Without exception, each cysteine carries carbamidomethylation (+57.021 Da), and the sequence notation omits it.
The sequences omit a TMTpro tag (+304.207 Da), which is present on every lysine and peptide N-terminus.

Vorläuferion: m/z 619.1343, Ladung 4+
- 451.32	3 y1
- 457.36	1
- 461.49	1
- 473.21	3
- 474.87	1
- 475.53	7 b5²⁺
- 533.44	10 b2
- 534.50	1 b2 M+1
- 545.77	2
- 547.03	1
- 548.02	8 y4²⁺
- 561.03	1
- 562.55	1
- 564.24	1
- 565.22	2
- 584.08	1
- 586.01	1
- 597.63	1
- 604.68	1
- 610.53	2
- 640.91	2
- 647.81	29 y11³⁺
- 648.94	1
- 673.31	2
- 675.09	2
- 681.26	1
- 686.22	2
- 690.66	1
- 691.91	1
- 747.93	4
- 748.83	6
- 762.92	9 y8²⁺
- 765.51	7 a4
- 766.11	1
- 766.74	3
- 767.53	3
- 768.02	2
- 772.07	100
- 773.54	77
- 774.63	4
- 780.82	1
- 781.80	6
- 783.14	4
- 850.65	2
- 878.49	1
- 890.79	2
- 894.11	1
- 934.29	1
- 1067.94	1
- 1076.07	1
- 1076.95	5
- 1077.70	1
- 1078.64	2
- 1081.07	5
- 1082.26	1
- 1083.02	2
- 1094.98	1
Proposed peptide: LDFLRPFSVPNKK (confident)
Molecular formula: C98[13C]21H192N22[15N]6O27; Taxon: Mus musculus; Order not fixed by the main ion series: L1-D2, F3-R5, P6-V9, P10-K12

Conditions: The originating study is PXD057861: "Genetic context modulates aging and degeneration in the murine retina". Species sampled: Mus musculus. Conditions of this sample: material: retina; mixed conditions: nine mouse strains at 4, 12 and 18 months, both sexes, plus pooled carrier channel. Digestion protease: trypsin. Fragment spectra were generated by CID and measured on Orbitrap Eclipse. Fragment tolerance: 0.5 m/z.